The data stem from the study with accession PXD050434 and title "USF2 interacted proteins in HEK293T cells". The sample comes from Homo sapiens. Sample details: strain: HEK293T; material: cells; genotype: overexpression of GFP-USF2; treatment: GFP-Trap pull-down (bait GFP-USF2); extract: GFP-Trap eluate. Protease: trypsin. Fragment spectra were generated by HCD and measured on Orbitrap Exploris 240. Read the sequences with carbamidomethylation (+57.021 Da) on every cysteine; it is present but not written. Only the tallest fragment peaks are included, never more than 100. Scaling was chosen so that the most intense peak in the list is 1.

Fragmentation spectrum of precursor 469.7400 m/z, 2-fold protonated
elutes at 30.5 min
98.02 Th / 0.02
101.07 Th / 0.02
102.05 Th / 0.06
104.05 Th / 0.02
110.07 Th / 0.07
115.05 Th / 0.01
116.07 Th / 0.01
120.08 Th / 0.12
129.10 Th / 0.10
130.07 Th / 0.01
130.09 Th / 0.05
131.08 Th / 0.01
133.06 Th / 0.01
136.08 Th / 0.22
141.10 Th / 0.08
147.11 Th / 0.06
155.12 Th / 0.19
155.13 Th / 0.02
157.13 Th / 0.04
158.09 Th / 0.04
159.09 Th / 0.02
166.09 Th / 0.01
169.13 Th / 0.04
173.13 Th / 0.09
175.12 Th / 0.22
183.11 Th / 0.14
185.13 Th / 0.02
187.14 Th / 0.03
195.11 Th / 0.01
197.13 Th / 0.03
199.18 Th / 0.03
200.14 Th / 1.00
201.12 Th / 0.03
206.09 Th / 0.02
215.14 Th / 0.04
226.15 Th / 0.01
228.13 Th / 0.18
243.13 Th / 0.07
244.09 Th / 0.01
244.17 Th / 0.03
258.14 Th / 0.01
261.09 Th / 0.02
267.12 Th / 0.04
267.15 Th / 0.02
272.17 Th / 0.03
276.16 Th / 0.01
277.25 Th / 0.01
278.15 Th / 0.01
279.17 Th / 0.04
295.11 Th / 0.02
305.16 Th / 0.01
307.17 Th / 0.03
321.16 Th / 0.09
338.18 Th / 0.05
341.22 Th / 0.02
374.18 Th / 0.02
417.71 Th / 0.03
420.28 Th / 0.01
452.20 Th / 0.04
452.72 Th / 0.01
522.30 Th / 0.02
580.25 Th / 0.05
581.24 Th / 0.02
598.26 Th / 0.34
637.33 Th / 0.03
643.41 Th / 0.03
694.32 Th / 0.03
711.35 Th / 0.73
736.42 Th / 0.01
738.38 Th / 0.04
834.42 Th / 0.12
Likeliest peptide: NIIEMYR, 90%
Modified residues: none; Molecular formula: C41H67N11O12S; Precursor mass error: -3.9 ppm; Cleavages seen: 4 of 6; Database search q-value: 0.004; Observed mass: 937.465 Da; Order taken from the database: N1-I2, E4-M5
What each peak is: 102.05 [imm. E], 104.05 [imm. M], 136.08 [imm. Y], 158.09 [y1-NH3], 175.12 [y1], 200.14 [a2], 215.14 [int. IE-CO], 228.13 [b2], 243.13 [int. IE], 261.09 [int. EM], 267.12 [int. MY-CO], 295.11 [int. MY], 321.16 [y2-NH3], 338.18 [y2], 341.22 [b3], 374.18 [int. IEM], 452.20 [y3-NH3], 580.25 [y4-H2O], 581.24 [y4-NH3], 598.26 [y4], 694.32 [y5-NH3], 711.35 [y5]